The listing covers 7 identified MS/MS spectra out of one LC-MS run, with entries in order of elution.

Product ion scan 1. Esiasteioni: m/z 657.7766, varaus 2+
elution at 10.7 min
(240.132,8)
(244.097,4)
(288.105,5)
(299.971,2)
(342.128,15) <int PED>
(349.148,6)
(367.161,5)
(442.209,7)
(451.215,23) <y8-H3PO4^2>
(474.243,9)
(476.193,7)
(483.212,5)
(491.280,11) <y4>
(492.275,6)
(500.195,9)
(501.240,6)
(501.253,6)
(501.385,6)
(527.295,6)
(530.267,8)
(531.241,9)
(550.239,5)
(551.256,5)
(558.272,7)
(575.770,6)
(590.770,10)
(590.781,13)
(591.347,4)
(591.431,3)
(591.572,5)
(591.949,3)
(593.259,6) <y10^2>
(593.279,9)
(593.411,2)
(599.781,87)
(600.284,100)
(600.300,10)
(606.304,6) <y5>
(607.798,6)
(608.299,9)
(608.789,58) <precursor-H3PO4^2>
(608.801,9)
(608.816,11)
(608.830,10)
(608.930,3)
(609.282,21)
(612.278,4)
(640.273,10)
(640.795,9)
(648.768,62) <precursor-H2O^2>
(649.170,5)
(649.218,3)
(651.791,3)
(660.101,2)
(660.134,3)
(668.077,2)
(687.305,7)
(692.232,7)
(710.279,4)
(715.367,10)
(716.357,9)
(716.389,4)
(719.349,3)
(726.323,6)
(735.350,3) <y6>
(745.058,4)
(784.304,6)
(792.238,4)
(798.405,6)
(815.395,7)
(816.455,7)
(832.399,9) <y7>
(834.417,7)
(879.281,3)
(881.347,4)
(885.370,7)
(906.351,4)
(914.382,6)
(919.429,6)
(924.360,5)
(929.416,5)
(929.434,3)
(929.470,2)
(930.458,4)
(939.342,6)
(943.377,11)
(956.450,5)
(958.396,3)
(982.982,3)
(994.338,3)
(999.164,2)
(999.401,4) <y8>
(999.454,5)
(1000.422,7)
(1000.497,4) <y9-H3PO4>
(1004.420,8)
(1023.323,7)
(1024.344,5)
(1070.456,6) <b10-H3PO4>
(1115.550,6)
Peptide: ESVS[Phospho]PEDSEKK
Confidence in the match: secure
Lower-ranked matches: none
Theoretical neutral mass: 1313.5388 Da | Precursor error: -0.1 ppm | Bonds covered: 6 of 10 | Taxon: Homo sapiens | Observed mass: 1313.539 Da

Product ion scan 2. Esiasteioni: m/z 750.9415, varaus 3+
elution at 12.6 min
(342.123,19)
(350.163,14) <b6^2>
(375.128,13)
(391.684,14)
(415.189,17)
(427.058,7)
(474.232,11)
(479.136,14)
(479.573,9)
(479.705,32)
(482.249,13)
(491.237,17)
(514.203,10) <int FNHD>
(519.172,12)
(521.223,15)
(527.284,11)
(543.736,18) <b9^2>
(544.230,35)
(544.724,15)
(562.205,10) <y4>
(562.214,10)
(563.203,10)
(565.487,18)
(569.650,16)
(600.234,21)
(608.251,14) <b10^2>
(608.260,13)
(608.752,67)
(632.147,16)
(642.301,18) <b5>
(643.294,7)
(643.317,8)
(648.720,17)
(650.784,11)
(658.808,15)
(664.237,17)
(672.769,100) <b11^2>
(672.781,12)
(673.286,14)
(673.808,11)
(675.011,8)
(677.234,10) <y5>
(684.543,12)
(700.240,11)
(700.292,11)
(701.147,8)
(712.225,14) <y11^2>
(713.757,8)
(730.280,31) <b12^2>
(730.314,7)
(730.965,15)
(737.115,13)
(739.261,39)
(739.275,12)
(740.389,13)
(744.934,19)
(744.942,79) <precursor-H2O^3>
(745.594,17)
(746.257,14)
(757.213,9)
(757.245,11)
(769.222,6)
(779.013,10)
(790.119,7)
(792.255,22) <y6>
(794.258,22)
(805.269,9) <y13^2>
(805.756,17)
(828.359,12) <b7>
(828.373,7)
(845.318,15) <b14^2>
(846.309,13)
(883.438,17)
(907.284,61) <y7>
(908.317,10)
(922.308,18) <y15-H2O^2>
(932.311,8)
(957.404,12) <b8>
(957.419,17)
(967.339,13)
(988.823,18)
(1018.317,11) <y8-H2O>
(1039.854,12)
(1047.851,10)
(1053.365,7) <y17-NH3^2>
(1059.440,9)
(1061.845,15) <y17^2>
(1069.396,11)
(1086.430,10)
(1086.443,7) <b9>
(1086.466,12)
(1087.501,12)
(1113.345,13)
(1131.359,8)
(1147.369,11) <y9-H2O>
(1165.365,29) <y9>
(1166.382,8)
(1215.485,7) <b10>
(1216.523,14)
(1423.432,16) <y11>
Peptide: KFNHDGEEEEEDDDY[Phospho]GSR
Confidence in the match: secure
Lower-ranked matches: none
Theoretical neutral mass: 2249.8022 Da | Precursor error: +0.2 ppm | Bonds covered: 11 of 17 | Taxon: Homo sapiens | Observed mass: 2249.803 Da

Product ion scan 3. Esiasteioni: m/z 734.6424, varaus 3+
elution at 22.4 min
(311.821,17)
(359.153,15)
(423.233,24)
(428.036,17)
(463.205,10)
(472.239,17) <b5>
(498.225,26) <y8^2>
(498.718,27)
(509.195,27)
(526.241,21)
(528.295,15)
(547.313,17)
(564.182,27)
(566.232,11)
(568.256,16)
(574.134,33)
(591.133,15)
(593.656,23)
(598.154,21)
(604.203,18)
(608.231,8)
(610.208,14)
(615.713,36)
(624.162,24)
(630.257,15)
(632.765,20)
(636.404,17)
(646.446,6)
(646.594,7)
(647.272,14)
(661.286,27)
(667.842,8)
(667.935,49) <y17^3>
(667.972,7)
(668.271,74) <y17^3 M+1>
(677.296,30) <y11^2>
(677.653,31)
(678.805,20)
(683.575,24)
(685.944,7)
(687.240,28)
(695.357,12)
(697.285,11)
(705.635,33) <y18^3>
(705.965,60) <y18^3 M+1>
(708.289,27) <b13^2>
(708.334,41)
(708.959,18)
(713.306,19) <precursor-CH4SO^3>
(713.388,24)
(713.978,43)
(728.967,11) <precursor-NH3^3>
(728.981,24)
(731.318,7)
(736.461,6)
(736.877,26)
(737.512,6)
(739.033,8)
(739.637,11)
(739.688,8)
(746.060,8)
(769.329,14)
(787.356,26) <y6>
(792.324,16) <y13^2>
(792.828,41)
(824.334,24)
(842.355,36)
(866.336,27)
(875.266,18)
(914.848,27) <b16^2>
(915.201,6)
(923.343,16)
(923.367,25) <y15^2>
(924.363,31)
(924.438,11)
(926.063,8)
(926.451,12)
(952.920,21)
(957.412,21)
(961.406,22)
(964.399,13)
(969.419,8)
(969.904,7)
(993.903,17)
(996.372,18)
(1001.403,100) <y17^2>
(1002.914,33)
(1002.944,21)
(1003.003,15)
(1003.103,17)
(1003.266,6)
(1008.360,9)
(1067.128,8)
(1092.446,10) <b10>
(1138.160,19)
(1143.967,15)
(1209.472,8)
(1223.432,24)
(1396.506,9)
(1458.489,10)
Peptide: SLGVDM[Oxidation]DDKDDAHY[Phospho]AVQAR
Confidence in the match: secure
Lower-ranked matches: none
Theoretical neutral mass: 2200.9096 Da | Precursor error: -1.9 ppm | Bonds covered: 10 of 18 | Taxon: Homo sapiens | Observed mass: 2200.905 Da

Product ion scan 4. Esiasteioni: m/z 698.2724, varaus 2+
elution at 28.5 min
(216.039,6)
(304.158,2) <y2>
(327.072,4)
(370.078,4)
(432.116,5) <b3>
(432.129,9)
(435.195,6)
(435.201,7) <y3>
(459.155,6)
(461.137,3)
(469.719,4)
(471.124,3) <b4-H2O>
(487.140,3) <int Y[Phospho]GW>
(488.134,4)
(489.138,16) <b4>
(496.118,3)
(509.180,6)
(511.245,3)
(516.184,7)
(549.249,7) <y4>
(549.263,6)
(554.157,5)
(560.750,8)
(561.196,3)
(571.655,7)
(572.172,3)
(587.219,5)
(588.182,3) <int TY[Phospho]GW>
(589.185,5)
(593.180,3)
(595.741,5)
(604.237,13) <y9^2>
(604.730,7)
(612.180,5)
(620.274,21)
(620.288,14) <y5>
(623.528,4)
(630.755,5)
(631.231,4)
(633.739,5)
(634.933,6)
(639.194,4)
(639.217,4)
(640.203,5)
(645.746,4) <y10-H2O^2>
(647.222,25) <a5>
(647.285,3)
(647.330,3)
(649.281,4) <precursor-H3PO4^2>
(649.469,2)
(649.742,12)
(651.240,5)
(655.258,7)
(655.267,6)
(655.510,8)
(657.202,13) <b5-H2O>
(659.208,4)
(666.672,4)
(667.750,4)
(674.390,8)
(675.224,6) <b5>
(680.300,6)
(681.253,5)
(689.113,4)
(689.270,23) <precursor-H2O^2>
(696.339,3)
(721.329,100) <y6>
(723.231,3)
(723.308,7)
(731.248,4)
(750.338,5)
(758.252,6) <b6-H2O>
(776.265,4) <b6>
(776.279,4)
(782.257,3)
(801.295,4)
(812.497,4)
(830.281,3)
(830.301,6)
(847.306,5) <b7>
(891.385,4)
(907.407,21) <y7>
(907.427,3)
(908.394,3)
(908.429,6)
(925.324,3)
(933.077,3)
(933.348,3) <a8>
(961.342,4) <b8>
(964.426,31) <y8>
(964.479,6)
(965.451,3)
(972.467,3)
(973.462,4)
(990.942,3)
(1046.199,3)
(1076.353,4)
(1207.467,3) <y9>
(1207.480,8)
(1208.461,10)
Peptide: STY[Phospho]GWTANMER
Confidence in the match: secure
Lower-ranked matches: none
Theoretical neutral mass: 1394.5326 Da | Precursor error: -1.7 ppm | Bonds covered: 8 of 10 | Observed mass: 1394.530 Da

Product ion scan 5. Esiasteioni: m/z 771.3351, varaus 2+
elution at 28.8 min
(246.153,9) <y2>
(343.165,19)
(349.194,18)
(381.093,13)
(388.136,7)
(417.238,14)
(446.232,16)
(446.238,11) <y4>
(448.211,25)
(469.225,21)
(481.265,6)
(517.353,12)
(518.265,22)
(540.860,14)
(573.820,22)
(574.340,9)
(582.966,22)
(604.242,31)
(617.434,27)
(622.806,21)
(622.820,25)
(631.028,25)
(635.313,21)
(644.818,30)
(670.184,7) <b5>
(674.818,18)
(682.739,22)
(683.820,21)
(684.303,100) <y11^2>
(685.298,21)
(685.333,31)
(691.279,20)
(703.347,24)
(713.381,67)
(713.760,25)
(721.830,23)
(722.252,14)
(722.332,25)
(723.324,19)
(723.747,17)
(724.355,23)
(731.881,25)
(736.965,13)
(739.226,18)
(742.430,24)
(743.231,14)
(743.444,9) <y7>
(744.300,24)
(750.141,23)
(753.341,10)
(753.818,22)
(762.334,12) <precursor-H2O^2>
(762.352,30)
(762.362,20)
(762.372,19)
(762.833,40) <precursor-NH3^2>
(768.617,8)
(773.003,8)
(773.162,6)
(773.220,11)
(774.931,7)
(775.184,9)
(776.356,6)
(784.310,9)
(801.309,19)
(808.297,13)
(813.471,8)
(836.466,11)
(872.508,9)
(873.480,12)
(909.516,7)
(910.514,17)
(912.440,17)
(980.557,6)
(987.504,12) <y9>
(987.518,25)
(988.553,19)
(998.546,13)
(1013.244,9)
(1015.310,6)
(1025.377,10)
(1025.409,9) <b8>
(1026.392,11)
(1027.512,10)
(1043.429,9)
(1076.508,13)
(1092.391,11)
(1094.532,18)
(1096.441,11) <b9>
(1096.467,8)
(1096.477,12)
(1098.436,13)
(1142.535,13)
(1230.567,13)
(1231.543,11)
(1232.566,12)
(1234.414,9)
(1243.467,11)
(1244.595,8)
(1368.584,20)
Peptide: SSHY[Phospho]DELLAAEAR
Confidence in the match: probable
Lower-ranked matches: none
Theoretical neutral mass: 1540.6559 Da | Precursor error: -0.2 ppm | Bonds covered: 7 of 12 | Taxon: Homo sapiens | Observed mass: 1540.656 Da

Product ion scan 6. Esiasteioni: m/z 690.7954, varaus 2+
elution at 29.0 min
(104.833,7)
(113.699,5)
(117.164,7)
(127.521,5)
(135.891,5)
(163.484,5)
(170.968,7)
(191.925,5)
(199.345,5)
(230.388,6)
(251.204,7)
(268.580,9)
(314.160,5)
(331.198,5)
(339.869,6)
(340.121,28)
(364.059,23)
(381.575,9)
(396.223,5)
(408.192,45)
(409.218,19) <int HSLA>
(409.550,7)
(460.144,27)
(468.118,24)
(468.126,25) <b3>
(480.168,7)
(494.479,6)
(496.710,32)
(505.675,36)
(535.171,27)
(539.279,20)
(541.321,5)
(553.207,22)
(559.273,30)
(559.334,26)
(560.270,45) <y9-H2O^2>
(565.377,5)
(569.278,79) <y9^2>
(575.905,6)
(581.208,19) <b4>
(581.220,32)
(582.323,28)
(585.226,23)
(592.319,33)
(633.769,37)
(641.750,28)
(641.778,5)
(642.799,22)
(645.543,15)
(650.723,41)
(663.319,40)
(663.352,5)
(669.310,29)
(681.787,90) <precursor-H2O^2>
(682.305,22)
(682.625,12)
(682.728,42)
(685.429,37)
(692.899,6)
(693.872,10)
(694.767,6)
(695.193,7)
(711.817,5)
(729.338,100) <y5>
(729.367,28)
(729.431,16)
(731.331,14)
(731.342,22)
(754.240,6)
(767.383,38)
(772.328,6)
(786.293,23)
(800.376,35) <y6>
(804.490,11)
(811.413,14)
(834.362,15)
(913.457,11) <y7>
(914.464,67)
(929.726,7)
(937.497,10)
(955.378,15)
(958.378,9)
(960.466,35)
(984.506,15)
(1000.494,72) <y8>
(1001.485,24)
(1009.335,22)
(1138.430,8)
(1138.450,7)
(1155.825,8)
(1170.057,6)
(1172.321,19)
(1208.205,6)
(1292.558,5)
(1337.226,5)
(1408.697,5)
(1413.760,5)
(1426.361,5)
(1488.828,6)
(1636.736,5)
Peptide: Y[Phospho]HSLAPMYYR
Confidence in the match: secure
Lower-ranked matches: none
Theoretical neutral mass: 1379.5734 Da | Precursor error: +2.1 ppm | Bonds covered: 5 of 9 | Observed mass: 1379.576 Da

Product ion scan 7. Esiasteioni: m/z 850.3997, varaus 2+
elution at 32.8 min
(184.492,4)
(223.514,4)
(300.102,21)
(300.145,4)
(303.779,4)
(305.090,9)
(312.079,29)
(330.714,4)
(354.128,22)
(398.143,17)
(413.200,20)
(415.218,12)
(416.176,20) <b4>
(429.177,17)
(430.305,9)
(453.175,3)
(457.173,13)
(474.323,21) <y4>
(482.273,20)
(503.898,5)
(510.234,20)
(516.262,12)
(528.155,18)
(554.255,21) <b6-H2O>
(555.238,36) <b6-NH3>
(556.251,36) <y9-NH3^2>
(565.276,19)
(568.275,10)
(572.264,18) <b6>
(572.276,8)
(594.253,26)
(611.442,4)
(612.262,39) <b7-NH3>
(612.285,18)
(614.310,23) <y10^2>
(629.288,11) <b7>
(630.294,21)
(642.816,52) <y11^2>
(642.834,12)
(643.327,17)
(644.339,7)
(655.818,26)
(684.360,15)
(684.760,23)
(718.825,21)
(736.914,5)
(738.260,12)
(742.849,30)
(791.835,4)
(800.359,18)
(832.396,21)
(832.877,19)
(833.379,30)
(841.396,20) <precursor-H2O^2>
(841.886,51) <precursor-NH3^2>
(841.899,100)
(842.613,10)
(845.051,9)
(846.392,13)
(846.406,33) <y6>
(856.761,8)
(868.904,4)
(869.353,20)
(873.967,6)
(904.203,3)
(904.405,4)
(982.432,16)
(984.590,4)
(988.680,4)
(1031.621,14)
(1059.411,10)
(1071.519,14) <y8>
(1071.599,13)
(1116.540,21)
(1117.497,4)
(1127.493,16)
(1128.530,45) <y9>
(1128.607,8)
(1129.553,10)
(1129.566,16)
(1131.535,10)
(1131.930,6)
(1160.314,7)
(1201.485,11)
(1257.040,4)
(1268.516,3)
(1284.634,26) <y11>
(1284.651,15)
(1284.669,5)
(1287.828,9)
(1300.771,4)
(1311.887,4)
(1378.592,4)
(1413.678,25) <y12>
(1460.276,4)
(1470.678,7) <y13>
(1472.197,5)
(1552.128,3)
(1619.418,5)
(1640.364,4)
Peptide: QTGEGVGPQEY[Phospho]TLLK
Confidence in the match: secure
Lower-ranked matches: none
Theoretical neutral mass: 1698.7866 Da | Precursor error: -1.0 ppm | Bonds covered: 8 of 14 | Taxon: Homo sapiens | Observed mass: 1698.785 Da

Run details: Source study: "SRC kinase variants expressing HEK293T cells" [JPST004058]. In terms of species, the sample is from Homo sapiens. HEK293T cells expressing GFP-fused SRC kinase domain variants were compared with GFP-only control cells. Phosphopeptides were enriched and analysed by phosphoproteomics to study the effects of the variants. Recorded for this sample: strain: HEK293T; material: cell lysate; extract: TiO2 phosphopeptide enrichment. Digestion of the proteins employed trypsin.